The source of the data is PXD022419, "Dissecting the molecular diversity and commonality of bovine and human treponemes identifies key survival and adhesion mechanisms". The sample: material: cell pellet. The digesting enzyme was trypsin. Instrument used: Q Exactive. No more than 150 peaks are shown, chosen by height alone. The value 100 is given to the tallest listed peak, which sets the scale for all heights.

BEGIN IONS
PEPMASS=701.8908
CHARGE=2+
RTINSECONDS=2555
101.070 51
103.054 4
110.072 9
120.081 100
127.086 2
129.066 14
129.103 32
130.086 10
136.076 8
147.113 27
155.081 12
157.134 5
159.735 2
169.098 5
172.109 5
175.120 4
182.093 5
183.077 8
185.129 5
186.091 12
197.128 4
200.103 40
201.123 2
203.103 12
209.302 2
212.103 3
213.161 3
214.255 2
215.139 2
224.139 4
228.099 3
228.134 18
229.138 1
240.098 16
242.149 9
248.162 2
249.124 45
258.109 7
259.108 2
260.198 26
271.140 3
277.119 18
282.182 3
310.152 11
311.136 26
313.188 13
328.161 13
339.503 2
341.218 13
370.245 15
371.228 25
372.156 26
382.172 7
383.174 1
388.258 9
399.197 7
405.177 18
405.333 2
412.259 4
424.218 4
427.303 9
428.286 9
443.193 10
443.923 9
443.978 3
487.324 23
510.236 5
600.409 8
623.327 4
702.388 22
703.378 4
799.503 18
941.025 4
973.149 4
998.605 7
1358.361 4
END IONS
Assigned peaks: {"147.113": "y1 +K", "260.198": "y2 +L", "388.258": "y3 +Q", "487.324": "y4 +V", "600.409": "y5 +I", "799.503": "y7 +AQ", "998.605": "y9 +AQ", "277.119": "b2 +FE", "405.177": "b3 +Q", "129.103": "y1-H2O", "130.086": "y1-NH3", "370.245": "y3-H2O", "371.228": "y3-NH3", "259.108": "b2-H2O", "249.124": "a2", "271.140": "int AQA", "313.188": "int AQI", "328.161": "int QAQ", "341.218": "int QIV", "399.197": "int QAQA", "412.259": "int AQIV", "120.081": "immonium F"}
Best hit: FEQAQAQIVQLK - 0.99
Precursor mass error: +3.9 ppm
Share of listed intensity explained: 49%
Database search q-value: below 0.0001
Precursor neutral mass: 1401.767 Da
Order taken from the database: F1-E2, A4-Q5, A6-Q7